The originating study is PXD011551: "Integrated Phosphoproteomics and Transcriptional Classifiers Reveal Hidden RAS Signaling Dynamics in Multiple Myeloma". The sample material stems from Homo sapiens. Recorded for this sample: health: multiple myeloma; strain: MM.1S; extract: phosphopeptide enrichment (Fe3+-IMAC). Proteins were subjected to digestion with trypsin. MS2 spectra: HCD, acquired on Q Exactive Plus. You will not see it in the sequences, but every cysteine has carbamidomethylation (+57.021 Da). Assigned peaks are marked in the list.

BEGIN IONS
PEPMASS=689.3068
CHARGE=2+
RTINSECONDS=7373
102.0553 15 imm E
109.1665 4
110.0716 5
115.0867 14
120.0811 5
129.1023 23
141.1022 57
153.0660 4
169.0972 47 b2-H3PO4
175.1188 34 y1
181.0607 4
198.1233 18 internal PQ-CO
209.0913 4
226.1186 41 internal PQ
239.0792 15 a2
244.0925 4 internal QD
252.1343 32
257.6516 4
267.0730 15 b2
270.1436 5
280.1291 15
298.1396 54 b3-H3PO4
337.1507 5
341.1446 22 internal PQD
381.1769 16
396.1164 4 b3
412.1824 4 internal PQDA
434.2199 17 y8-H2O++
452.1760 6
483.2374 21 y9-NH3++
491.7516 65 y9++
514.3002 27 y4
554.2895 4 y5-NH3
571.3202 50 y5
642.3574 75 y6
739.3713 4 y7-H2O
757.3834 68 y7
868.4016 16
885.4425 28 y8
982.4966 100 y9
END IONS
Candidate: S(ph)VEPQDAGPLER
Estimated probability: 99%
Formula: C54H89N16O24P
Calculated monoisotopic mass: 1376.5973 Da
Matched intensity: 77%
Source protein: Opioid growth factor receptor (OGFR, Q9NZT2)
Residues: 349-360
Protein's organism: Homo sapiens